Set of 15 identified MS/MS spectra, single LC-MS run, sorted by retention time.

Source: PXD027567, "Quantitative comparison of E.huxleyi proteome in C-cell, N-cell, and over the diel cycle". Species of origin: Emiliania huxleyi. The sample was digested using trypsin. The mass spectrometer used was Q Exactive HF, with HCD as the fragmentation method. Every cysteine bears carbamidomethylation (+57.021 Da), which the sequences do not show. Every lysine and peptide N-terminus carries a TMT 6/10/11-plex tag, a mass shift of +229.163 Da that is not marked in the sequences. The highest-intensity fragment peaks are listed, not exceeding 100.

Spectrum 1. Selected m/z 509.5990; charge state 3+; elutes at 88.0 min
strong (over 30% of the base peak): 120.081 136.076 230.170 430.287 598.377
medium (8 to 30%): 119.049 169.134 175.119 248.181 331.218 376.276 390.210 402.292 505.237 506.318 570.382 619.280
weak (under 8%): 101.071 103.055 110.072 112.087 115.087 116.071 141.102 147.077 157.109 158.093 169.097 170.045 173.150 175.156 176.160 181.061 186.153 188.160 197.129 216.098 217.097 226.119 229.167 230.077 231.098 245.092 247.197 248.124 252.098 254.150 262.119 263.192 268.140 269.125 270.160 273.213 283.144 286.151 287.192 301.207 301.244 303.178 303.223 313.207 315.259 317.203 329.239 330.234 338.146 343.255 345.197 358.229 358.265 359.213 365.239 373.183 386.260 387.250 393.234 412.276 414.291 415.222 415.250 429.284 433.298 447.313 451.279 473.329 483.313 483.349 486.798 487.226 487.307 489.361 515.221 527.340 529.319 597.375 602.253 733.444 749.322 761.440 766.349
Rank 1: TVPAYFNDSQR
Confidence: secure, 99%
Chemical formula: C65[13C]4H104N17[15N]O21
Theoretical neutral mass: 1525.7728 Da
Bonds covered: 10 of 10
Fragment ions:
mz,ion
136.076,Imm-Y
120.081,Imm-F
430.287,b2
230.170,cleaved tag
598.377,b4
331.218,b1
390.210,y3
175.119,y1
619.280,y5
570.382,a4
402.292,a2
169.134,internal-VP-CO
505.237,y4
412.276,b2-H2O
158.093,y1-NH3
602.253,y5-NH3
303.223,a1
766.349,y6
733.444,a5
761.440,b5
216.098,internal-SQ
286.151,y2-NH3
527.340,b3
303.178,y2
230.077,internal-ND
197.129,internal-VP
262.119,internal-FN
112.087,Imm-R-NH3
169.097,internal-PA
141.102,internal-PA-CO
373.183,y3-NH3
157.109,y1-H2O
749.322,y6-NH3
101.071,Imm-Q
487.226,y4-H2O

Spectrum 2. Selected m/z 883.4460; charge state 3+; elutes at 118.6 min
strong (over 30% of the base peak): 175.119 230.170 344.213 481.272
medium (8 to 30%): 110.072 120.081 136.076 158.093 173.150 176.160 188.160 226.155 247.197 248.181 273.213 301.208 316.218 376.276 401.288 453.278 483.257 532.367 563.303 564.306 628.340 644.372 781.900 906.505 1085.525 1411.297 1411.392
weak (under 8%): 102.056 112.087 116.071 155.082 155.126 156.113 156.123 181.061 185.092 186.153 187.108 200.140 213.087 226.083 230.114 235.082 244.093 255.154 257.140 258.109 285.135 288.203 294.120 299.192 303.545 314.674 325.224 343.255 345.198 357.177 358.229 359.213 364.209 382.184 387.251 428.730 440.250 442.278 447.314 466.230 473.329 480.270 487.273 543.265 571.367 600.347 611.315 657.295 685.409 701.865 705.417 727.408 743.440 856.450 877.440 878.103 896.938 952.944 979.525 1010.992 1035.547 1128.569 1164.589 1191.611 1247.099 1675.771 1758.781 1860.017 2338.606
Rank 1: NHFVEGGDAGNREEYVNELIR via the M+1 peak
Confidence: secure, 99%
Chemical formula: C111[13C]4H176N33[15N]O38
Theoretical neutral mass: 2646.2989 Da
Bonds covered: 14 of 20
Fragment ions:
mz,ion
230.170,cleaved tag
175.119,y1
344.213,b1
481.272,b2
628.340,b3
453.278,a2
120.081,Imm-F
110.072,Imm-H
781.900,y13++
1085.525,b8
906.505,y7
401.288,y3
316.218,a1
158.093,y1-NH3
644.372,y5
136.076,Imm-Y
1035.547,y8
743.440,y6
856.450,b5
727.408,b4
288.203,y2
600.347,a3
112.087,Imm-R-NH3
244.093,internal-NE
285.135,internal-HF
314.674,b3++
357.177,internal-NEL
1164.589,y9
543.265,b8++
257.140,internal-HF-CO
611.315,b3-NH3
428.730,b5++
226.083,internal-NE-H2O
102.056,Imm-E
952.944,b15++
364.209,b4++

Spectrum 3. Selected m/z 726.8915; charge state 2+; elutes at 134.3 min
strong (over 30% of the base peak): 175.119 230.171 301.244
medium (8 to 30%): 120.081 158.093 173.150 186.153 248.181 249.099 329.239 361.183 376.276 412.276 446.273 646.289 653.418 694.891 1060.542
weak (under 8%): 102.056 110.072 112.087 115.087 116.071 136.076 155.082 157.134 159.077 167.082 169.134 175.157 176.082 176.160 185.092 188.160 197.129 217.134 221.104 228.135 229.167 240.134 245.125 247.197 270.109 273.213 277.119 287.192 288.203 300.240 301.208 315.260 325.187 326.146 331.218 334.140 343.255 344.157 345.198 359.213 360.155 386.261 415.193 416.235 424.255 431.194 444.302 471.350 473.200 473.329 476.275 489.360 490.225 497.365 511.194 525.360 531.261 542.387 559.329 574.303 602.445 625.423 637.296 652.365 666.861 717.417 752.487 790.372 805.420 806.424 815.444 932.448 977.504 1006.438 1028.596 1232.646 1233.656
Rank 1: VM[Oxidation]IQVFEGER
Confidence: secure, 99%
Chemical formula: C61[13C]4H106N15[15N]O19S
Theoretical neutral mass: 1451.7645 Da
Bonds covered: 7 of 9
Fragment ions:
mz,ion
230.171,cleaved tag
301.244,a1
175.119,y1
694.891,p-CH4SO++
329.239,b1
361.183,y3
653.418,b4-CH4SO
120.081,Imm-F
412.276,b2-CH4SO
158.093,y1-NH3
1060.542,y9-CH4SO
752.487,b5-CH4SO
525.360,b3-CH4SO
344.157,y3-NH3
112.087,Imm-R-NH3
717.417,b4
476.275,b2
977.504,y8
102.056,Imm-E
490.225,y4
334.140,internal-FEG
473.200,y4-NH3
637.296,y5
1028.596,b7-CH4SO

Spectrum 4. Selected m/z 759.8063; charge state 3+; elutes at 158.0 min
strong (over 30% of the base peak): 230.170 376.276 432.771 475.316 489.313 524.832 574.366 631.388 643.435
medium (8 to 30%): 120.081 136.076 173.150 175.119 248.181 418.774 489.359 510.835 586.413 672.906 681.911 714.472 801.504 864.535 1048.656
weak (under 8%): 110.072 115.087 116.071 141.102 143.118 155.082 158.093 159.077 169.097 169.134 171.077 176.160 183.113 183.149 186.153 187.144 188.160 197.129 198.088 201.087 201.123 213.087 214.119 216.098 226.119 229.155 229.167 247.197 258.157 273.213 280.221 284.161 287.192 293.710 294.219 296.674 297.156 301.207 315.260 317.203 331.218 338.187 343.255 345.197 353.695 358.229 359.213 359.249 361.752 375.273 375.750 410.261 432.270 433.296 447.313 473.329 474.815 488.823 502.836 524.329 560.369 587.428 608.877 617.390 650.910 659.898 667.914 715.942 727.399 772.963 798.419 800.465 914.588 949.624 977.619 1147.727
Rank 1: KYNIAVNTISAGPLK via the M+1 peak
Confidence: secure, 99%
Chemical formula: C96[13C]12H181N22[15N]3O27
Theoretical neutral mass: 2275.3872 Da
Bonds covered: 14 of 14
Fragment ions:
mz,ion
524.832,b5++
230.170,cleaved tag
432.771,b3++
376.276,y1
631.388,b7++
489.313,b4++
643.435,y4
574.366,b6++
586.413,y3
801.504,y6
672.906,b8-H2O++
714.472,y5
489.359,y2
1048.656,b5
864.535,b3
681.911,b8++
136.076,Imm-Y
587.428,b1
977.619,b4
375.750,b2++
198.088,internal-NT-H2O
155.082,internal-GP
949.624,a4
216.098,internal-NT
294.219,b1++
914.588,y7
293.710,y3++
359.249,y1-NH3
1147.727,b6
226.119,internal-AGP
214.119,internal-VN
201.123,internal-IS
159.077,internal-SA
772.963,b10-H2O++
183.113,internal-IS-H2O

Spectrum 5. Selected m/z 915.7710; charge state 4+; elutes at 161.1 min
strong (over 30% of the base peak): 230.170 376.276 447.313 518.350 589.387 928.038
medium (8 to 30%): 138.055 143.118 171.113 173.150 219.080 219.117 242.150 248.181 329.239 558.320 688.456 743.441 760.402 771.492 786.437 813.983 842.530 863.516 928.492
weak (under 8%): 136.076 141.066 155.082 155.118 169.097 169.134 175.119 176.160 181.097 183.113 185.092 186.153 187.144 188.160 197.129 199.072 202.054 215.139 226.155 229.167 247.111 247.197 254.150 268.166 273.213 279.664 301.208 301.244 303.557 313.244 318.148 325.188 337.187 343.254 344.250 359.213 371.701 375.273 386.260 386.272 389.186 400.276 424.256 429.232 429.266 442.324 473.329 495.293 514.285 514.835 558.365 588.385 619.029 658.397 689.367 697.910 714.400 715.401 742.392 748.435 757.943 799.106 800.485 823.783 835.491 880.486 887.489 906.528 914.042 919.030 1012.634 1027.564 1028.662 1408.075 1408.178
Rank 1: RGDIKPGETTLVEPTSGNTGIGLAM[Oxidation]VAAAK via the M+2 peak
Confidence: secure, 98%
Chemical formula: C150[13C]12H276N39[15N]3O50S
Theoretical neutral mass: 3657.0380 Da
Bonds covered: 15 of 29
Fragment ions:
mz,ion
589.387,y4
376.276,y1
230.170,cleaved tag
447.313,y2
518.350,y3
928.038,b13++
688.456,y5
558.320,b3
771.492,y6-CH4SO
842.530,y7-CH4SO
813.983,b11++
143.118,internal-GI-CO
171.113,internal-GI
863.516,b12++
219.117,internal-M[Oxidation]V-CO
219.080,internal-AM[Oxidation]
242.150,internal-GLA
318.148,internal-AM[Oxidation]V
514.835,b5++
1012.634,y9-CH4SO
197.129,internal-TL-H2O
215.139,internal-TL
386.272,b1
823.783,b20+++
619.029,b13+++
1028.662,b5
279.664,b3++
748.435,b10-H2O++
155.082,internal-PG
247.111,internal-M[Oxidation]V
835.491,y6
187.144,internal-TL-CO
919.030,b13-H2O++
389.186,internal-GLAM[Oxidation]
906.528,y7
697.910,b9-H2O++
880.486,b22+++

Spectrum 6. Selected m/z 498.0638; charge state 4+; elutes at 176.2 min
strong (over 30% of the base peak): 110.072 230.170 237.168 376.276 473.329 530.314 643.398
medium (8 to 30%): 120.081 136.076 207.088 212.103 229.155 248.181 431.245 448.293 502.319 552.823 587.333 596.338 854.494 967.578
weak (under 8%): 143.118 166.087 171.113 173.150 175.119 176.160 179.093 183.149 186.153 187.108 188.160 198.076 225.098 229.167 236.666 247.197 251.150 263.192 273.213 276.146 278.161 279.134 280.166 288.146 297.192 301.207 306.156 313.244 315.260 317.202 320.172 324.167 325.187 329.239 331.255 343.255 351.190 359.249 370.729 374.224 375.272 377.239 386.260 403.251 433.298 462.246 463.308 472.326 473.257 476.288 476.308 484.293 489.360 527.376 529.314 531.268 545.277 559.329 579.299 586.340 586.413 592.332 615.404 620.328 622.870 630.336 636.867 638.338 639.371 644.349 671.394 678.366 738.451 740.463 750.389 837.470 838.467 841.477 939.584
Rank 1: SGGVLPNIHSVLLPK
Confidence: secure, 99%
Chemical formula: C86[13C]8H159N21[15N]2O23
Theoretical neutral mass: 1988.2188 Da
Bonds covered: 12 of 14
Fragment ions:
mz,ion
230.170,cleaved tag
473.329,y2
376.276,y1
237.168,y2++
530.314,b4
110.072,Imm-H
643.398,b5
587.333,b10-H2O++
431.245,b3
212.103,internal-PN
502.319,a4
967.578,b8
854.494,b7
596.338,b10++
552.823,b9++
207.088,internal-HS-H2O
636.867,b11-H2O++
225.098,internal-HS
939.584,a8
325.187,internal-LPN
317.202,b1
374.224,b2
359.249,y1-NH3
403.251,a3
324.167,internal-HSV
306.156,internal-HSV-H2O
586.413,y3
615.404,a5
837.470,b7-NH3
462.246,internal-PNIH
187.108,internal-SV
251.150,internal-IH

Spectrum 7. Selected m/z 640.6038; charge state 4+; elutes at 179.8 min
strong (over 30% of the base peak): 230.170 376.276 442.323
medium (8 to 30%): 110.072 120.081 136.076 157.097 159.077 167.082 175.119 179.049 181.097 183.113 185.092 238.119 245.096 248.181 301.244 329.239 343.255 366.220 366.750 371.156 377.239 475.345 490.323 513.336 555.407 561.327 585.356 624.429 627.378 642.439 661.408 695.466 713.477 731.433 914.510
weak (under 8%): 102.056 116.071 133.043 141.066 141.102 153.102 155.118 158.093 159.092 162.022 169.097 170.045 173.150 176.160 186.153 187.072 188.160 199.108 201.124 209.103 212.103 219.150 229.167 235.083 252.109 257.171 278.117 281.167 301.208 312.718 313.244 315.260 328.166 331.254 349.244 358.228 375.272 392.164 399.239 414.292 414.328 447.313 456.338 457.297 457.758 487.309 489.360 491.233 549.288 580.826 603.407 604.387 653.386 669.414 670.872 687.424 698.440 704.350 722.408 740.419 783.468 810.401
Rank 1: VIISAPSADAPM[Oxidation]FVMGVNHK via the M+1 peak
Confidence: probable, 95%
Chemical formula: C109[13C]8H190N26[15N]2O31S2
Theoretical neutral mass: 2557.3802 Da
Bonds covered: 11 of 19
Fragment ions:
mz,ion
230.170,cleaved tag
376.276,y1
442.323,b2
120.081,Imm-F
329.239,b1
624.429,b4-H2O
110.072,Imm-H
642.439,b4
555.407,b3
371.156,internal-PSAD
301.244,a1
713.477,b5
513.336,y2
914.510,y6
695.466,b5-H2O
627.378,y3
783.468,y5
392.164,internal-PM[Oxidation]F
414.328,a2
257.171,y2++
457.758,y6++
580.826,y8++
491.233,internal-PM[Oxidation]FV

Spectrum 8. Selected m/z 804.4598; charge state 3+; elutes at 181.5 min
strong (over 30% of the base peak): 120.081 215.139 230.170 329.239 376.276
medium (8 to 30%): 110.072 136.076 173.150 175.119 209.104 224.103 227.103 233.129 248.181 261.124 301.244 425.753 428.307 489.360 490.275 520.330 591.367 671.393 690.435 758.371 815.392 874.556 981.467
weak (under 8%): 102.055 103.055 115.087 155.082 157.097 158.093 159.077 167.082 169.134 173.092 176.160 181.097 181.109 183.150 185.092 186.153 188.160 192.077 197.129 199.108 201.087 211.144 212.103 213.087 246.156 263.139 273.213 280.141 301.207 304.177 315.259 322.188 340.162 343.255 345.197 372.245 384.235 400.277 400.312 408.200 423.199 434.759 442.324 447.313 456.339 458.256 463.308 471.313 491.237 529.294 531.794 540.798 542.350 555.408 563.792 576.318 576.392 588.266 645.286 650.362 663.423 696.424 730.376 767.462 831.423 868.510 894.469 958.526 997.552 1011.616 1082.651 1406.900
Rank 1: VVPGGGATEM[Oxidation]AIAHALVAGSK via the M+1 peak
Confidence: secure, 99%
Chemical formula: C100[13C]8H182N26[15N]2O31S
Theoretical neutral mass: 2409.3456 Da
Bonds covered: 14 of 20
Fragment ions:
mz,ion
230.170,cleaved tag
376.276,y1
329.239,b1
428.307,b2
591.367,y4
110.072,Imm-H
301.244,a1
520.330,y3
690.435,y5
874.556,y7
463.308,y2
767.462,b7
400.312,a2
1011.616,y8
696.424,b6
280.141,internal-AHA
212.103,internal-PGG
868.510,b8
322.188,internal-IAH
102.055,Imm-E
997.552,b9
340.162,internal-PGGGA
1082.651,y9

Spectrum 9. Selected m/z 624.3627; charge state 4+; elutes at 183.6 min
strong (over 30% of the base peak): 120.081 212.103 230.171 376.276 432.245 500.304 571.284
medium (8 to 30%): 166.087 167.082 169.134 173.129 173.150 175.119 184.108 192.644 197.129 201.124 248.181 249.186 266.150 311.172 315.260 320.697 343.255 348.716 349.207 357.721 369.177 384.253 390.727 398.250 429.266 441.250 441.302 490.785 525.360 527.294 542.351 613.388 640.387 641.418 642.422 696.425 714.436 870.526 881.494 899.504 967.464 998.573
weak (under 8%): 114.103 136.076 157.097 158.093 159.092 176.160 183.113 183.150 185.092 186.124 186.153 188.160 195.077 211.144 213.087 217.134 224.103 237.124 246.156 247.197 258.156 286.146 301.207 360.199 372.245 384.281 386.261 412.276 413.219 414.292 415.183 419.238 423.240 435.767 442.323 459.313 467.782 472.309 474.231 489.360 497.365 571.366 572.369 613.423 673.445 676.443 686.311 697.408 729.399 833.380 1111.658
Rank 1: AAGALTVGVVTKPFSFEGQR via the M+1 peak
Confidence: secure, 99%
Chemical formula: C108[13C]8H187N27[15N]2O31
Theoretical neutral mass: 2492.4157 Da
Bonds covered: 10 of 19
Fragment ions:
mz,ion
230.171,cleaved tag
120.081,Imm-F
500.304,b4
613.388,b5
881.494,y14-H2O++
696.425,b6-H2O
175.119,y1
429.266,b3
714.436,b6
967.464,y8
870.526,b8
360.199,y3
301.207,b1
472.309,a4
372.245,b2
158.093,y1-NH3

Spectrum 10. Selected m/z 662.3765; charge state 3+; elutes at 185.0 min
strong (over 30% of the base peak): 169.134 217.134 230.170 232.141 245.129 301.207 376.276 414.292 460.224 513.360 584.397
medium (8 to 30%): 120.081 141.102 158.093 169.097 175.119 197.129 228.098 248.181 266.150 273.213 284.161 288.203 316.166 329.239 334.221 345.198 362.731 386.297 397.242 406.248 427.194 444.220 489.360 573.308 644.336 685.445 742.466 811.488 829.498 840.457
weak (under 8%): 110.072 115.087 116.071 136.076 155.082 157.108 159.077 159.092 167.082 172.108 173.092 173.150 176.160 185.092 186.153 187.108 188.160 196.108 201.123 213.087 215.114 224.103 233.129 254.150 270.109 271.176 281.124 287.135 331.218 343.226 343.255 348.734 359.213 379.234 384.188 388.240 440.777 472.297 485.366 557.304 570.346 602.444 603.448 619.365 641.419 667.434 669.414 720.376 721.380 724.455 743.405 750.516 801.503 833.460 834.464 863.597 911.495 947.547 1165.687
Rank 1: AIVATGSPFAPVSLPDGR via the M+1 peak
Confidence: secure, 99%
Chemical formula: C87[13C]4H147N22[15N]O26
Theoretical neutral mass: 1983.0992 Da
Bonds covered: 15 of 17
Fragment ions:
mz,ion
232.141,y2
217.134,internal-PF-CO
230.170,cleaved tag
513.360,b3
584.397,b4
414.292,b2
169.134,internal-PV-CO
245.129,internal-PF
301.207,b1
840.457,y8
644.336,y6
811.488,b7-H2O
175.119,y1
120.081,Imm-F
397.242,internal-PVSL
829.498,b7
444.220,y4
197.129,internal-PV
169.097,internal-AP
266.150,internal-PVS-H2O
273.213,a1
284.161,internal-PVS
427.194,y4-NH3
316.166,internal-PFA
685.445,b5
141.102,internal-AP-CO
386.297,a2
158.093,y1-NH3
742.466,b6
155.082,internal-AT-H2O
911.495,y9
215.114,y2-NH3
213.087,internal-PD
557.304,y5
724.455,b6-H2O
667.434,b5-H2O
743.405,y7
801.503,a7
167.082,internal-SP-H2O
485.366,a3
833.460,y17-H2O++
185.092,internal-SP
173.092,internal-AT
187.108,internal-VS
201.123,internal-SL
270.109,internal-PDG
157.108,y1-H2O
159.077,internal-TG

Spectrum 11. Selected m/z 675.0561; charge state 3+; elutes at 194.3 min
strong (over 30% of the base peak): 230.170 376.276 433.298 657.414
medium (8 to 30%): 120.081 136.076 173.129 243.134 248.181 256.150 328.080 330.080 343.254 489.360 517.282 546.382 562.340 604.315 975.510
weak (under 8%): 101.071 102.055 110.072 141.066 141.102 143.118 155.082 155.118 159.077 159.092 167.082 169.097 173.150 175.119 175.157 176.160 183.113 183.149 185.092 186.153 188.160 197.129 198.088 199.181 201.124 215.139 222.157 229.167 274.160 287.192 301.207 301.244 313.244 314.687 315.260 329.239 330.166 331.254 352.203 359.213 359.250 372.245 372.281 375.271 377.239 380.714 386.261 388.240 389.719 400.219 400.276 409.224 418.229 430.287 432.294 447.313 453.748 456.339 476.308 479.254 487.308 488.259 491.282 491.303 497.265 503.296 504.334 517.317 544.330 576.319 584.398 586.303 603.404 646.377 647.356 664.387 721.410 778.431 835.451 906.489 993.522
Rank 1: FVSTGGGASLELLEGK
Confidence: secure, 99%
Chemical formula: C85[13C]8H153N19[15N]2O28
Theoretical neutral mass: 2022.1403 Da
Bonds covered: 11 of 15
Fragment ions:
mz,ion
230.170,cleaved tag
376.276,y1
433.298,y2
657.414,y4-H2O
562.340,y3
120.081,Imm-F
975.510,b9-H2O
476.308,b2
835.451,b7
377.239,b1
544.330,y3-H2O
906.489,b8
993.522,b9
359.250,y1-NH3
102.055,Imm-E
778.431,b6
646.377,b4-H2O
664.387,b4
721.410,b5
330.166,internal-SLE

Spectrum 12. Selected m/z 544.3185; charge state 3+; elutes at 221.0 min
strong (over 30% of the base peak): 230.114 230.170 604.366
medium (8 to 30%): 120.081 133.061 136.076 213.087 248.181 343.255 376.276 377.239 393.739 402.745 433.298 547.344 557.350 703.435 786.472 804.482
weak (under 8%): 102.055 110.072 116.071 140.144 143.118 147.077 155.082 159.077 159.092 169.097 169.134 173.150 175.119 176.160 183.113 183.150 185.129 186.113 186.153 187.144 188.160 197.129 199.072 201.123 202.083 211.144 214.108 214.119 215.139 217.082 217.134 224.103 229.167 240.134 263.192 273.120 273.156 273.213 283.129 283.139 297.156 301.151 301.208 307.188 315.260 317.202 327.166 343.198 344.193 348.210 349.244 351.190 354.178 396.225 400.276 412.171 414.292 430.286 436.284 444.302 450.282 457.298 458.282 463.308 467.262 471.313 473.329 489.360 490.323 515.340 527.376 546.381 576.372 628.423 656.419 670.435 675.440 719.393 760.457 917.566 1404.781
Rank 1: FLGGVTIASGGVLPN
Confidence: secure, 99%
Chemical formula: C72[13C]4H124N17[15N]O21
Theoretical neutral mass: 1629.9293 Da
Bonds covered: 10 of 14
Fragment ions:
mz,ion
230.114,y2
230.170,cleaved tag
604.366,b4
213.087,y2-NH3
786.472,b6-H2O
120.081,Imm-F
804.482,b6
703.435,b5
547.344,b3
133.061,y1
377.239,b1
490.323,b2
675.440,a5
202.083,internal-SGG
343.198,y3
301.151,internal-SGGV
349.244,a1
214.119,internal-GGV
273.120,internal-ASGG
917.566,b7
576.372,a4

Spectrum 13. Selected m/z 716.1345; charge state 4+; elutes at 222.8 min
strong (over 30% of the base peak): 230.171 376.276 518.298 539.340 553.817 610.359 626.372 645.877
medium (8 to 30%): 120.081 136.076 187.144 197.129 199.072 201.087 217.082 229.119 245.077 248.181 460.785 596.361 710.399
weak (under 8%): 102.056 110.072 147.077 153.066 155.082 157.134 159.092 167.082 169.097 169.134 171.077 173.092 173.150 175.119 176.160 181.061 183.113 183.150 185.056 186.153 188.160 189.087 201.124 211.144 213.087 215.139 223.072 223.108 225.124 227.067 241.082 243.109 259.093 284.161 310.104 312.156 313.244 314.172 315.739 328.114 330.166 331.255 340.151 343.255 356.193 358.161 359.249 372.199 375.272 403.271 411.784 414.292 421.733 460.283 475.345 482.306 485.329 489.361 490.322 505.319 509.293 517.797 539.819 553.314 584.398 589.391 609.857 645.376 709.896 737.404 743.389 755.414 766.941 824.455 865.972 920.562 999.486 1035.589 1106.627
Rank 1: KAFDDAIAELDTLDEESYK via the M+1 peak
Confidence: secure, 99%
Chemical formula: C119[13C]12H205N24[15N]3O43
Theoretical neutral mass: 2859.4998 Da
Bonds covered: 14 of 18
Fragment ions:
mz,ion
376.276,y1
518.298,b5++
553.817,b6++
230.171,cleaved tag
610.359,b7++
539.340,y2
645.877,b8++
626.372,y3
710.399,b9++
460.785,b4++
136.076,Imm-Y
217.082,internal-DT
245.077,internal-DE
187.144,internal-TL-CO
201.087,internal-AE
199.072,internal-DT-H2O
120.081,Imm-F
229.119,internal-LD
197.129,internal-TL-H2O
824.455,b11++
102.056,Imm-E
215.139,internal-TL
241.082,internal-EE-H2O
312.156,internal-LDT-H2O
330.166,internal-LDT
755.414,y4
201.124,internal-LD-CO
1035.589,b5
259.093,internal-EE
1106.627,b6
865.972,b12-H2O++
189.087,internal-DT-CO
173.092,internal-AE-CO
509.293,b5-H2O++
359.249,y1-NH3
314.172,internal-IAE
403.271,b3++
227.067,internal-DE-H2O
766.941,b10++
340.151,internal-ELD-H2O
999.486,y6
920.562,b4
358.161,internal-ELD
737.404,y4-H2O

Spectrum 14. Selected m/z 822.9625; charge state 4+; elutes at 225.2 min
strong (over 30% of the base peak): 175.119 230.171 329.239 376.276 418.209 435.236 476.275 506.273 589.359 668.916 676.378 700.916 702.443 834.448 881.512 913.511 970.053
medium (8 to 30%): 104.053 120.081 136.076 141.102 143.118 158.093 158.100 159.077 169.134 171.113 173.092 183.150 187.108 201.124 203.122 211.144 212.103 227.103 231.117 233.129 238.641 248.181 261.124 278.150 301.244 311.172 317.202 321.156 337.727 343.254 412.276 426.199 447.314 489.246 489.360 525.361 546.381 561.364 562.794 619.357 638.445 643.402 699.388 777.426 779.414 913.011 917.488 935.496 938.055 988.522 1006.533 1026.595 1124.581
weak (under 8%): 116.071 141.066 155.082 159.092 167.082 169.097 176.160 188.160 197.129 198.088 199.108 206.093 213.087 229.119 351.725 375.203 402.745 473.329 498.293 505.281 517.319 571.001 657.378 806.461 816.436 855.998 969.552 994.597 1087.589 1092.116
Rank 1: VM[Oxidation]LIPEKDPNVDLIMVATGTGIAPYR via the M+1 peak
Confidence: secure, 99%
Chemical formula: C142[13C]8H249N33[15N]2O42S2
Theoretical neutral mass: 3286.8075 Da
Bonds covered: 21 of 25
Fragment ions:
mz,ion
913.511,b12++
230.171,cleaved tag
435.236,y3
506.273,y4
589.359,b3
175.119,y1
970.053,b13++
700.916,b8++
676.378,y6
418.209,y3-NH3
702.443,b4
476.275,b2
329.239,b1
834.448,y8
233.129,internal-PY-CO
203.122,internal-MV-CO
136.076,Imm-Y
619.357,y5
212.103,internal-PN
638.445,b4-CH4SO
1026.595,b14++
935.496,y9
301.244,a1
525.361,b3-CH4SO
699.388,internal-PEKD
261.124,internal-PY
561.364,a3
777.426,y7
426.199,internal-DPNV
412.276,b2-CH4SO
158.093,y1-NH3
988.522,y10-H2O
1006.533,y10
104.053,Imm-M
489.246,y4-NH3
643.402,b7++
143.118,internal-VA-CO
201.124,internal-DL-CO
183.150,internal-IP-CO
321.156,y2-NH3
231.117,internal-MV
173.092,internal-AT
311.172,internal-PNV
917.488,y9-H2O
159.077,internal-TG
171.113,internal-VA
211.144,internal-IP
227.103,internal-PE
141.102,internal-AP-CO
141.066,internal-TG-H2O
155.082,internal-AT-H2O
229.119,internal-DL
169.097,internal-AP
806.461,b10++
855.998,b11++
199.108,internal-PE-CO
1092.116,b15++
1087.589,y11-H2O
816.436,y8-H2O
213.087,internal-DP

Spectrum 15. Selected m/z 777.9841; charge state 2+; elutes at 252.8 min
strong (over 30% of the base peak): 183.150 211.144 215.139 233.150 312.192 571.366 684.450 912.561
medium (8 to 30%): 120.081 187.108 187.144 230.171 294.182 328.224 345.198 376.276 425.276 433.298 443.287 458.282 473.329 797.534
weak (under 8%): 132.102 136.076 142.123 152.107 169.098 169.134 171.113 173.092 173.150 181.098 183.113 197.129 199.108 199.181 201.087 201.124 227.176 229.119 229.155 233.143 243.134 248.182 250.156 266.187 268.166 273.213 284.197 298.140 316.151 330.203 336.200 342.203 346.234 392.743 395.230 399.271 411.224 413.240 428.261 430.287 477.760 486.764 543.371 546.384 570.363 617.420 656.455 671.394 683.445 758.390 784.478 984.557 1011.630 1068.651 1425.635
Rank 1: DLLLLDVTPLTL
Confidence: secure, 99%
Chemical formula: C70[13C]4H128N13[15N]O21
Theoretical neutral mass: 1553.9483 Da
Bonds covered: 11 of 11
Fragment ions:
mz,ion
183.150,internal-PL-CO
211.144,internal-PL
571.366,b3
215.139,y2-H2O
912.561,b6
312.192,internal-TPL
233.150,y2
684.450,b4
458.282,b2
345.198,b1
230.171,cleaved tag
425.276,y4-H2O
294.182,internal-TPL-H2O
443.287,y4
328.224,y3-H2O
797.534,b5
229.119,internal-LD
132.102,y1
430.287,a2
201.124,internal-VT
543.371,a3
298.140,internal-DVT-H2O
183.113,internal-VT-H2O
171.113,internal-TP-CO
316.151,internal-DVT
656.455,a4
199.108,internal-TP
1011.630,b7
342.203,internal-LLD
199.181,internal-LL-CO
227.176,internal-LL
181.098,internal-TP-H2O
346.234,y3
413.240,internal-TPLT